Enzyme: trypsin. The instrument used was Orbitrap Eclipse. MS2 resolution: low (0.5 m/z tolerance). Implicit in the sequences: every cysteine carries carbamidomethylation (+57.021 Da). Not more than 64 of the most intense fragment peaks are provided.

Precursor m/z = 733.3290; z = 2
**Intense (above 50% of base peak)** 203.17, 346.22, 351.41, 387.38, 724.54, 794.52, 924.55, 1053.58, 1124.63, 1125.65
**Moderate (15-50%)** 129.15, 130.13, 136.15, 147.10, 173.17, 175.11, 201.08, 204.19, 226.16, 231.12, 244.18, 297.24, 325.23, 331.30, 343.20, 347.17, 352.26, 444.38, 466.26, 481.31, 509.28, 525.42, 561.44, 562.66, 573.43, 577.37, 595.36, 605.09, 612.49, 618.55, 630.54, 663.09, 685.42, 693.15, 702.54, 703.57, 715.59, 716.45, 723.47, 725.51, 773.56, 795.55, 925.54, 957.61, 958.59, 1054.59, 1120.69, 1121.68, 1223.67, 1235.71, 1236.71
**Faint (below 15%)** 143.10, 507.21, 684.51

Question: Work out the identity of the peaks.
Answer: y1-H2O at 129.15 | imm(Y) at 136.15 | y1 at 147.10 | a2 at 203.17 | y2 at 204.19 | b2 at 231.12 | b3 at 346.22 | y3 at 351.41 | y4 at 466.26 | a4 at 481.31 | b4 at 509.28 | y5-H2O at 577.37 | y5 at 595.36 | y10++ at 618.55 | y6 at 723.47 | precursor-H2O++ at 724.54 | y7 at 794.52 | y7 isotope at 795.55 | y8 at 957.61 | y9 at 1120.69 | y9 isotope at 1121.68 | y10 at 1235.71 | y10 isotope at 1236.71

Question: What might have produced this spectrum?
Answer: TEDYYAKEDFGK
Probability correct: 0.99